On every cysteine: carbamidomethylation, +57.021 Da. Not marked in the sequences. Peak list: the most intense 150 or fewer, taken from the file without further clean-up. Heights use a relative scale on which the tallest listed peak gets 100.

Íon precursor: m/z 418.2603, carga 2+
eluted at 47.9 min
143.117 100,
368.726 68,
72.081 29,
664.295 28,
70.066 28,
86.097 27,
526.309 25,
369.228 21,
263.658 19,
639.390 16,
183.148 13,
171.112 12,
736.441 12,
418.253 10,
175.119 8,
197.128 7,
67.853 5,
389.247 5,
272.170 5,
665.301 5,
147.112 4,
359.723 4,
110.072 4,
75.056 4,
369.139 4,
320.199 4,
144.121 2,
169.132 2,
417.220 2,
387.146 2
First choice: VPLHTLR
ID confidence: very strong
Competing matches: -
Mods: none
Molecular formula: C38H66N12O9
Theoretical neutral mass: 834.5076 Da
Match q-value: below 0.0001
Protein: Small ribosomal subunit protein uS3 (rpsC, Q88QM9)
Location: 173-179
Organism: Pseudomonas putida
Neutral mass: 834.506 Da
Marked peaks: 70.066 (immonium P), 72.081 (immonium V), 86.097 (immonium L/I), 110.072 (immonium H), 169.132 (a2+), 175.119 (y1+), 197.128 (b2+), 263.658 (y4++), 320.199 (y5++), 359.723 (y6-H2O++), 368.726 (y6++), 369.228 (y6++ M+1), 389.247 (y3+), 526.309 (y4+), 639.390 (y5+), 736.441 (y6+)

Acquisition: The sample was taken from Pseudomonas putida KT2440. Protease: trypsin. Note that the instrument was LTQ Orbitrap XL.